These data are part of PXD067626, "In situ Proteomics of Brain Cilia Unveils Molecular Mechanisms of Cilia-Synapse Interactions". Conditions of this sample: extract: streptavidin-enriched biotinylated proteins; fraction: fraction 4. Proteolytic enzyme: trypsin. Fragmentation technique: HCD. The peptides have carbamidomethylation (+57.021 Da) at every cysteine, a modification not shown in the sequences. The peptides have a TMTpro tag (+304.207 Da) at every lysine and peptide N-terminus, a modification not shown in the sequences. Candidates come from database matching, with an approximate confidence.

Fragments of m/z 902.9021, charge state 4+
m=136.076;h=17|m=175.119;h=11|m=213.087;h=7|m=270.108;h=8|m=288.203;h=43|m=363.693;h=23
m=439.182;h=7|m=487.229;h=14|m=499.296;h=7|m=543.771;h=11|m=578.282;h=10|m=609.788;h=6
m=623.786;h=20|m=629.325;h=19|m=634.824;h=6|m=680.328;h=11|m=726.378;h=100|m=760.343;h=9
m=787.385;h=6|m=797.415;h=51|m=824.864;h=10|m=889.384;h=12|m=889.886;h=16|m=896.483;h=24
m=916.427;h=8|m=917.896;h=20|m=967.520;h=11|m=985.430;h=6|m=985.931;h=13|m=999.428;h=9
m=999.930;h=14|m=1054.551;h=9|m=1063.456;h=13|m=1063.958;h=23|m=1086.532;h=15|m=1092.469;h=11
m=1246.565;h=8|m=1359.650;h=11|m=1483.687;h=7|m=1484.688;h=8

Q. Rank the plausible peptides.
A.
* GHCQEGLCICEEGYQGPDCSAVAPPEDLR (99%)

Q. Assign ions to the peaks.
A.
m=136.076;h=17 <Y immonium>|m=175.119;h=11 <y1>|m=213.087;h=7 <internal PD>|m=270.108;h=8 <internal GPD>|m=288.203;h=43 <y2>|m=363.693;h=23 <y6^2>
m=439.182;h=7 <internal PPED>|m=487.229;h=14 <b6^2>|m=499.296;h=7 <b2>|m=543.771;h=11 <b7^2>|m=578.282;h=10 <unassigned>|m=609.788;h=6 <unassigned>
m=623.786;h=20 <b8^2>|m=629.325;h=19 <y5>|m=634.824;h=6 <unassigned>|m=680.328;h=11 <b9^2>|m=726.378;h=100 <y6>|m=760.343;h=9 <b10^2>
m=787.385;h=6 <b4>|m=797.415;h=51 <y7>|m=824.864;h=10 <b11^2>|m=889.384;h=12 <b12^2>|m=889.886;h=16 <b12^2+i>|m=896.483;h=24 <y8>
m=916.427;h=8 <b5>|m=917.896;h=20 <b13^2>|m=967.520;h=11 <y9>|m=985.430;h=6 <unassigned>|m=985.931;h=13 <unassigned>|m=999.428;h=9 <b14^2>
m=999.930;h=14 <b14^2+i>|m=1054.551;h=9 <y10>|m=1063.456;h=13 <b15^2>|m=1063.958;h=23 <b15^2+i>|m=1086.532;h=15 <b7>|m=1092.469;h=11 <unassigned>
m=1246.565;h=8 <b8>|m=1359.650;h=11 <b9>|m=1483.687;h=7 <y14>|m=1484.688;h=8 <y14+i>

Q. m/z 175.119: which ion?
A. It is y1 at m/z 175.119: the last residue (R), charge 1+.

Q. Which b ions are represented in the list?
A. b2, b4, b5, b6, b7, b8, b9, b10, b11, b12, b13, b14 and b15.

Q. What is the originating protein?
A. Tenascin-R (Tnr, Q8BYI9), residues 305 to 333.

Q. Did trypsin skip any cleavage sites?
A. No missed cleavages.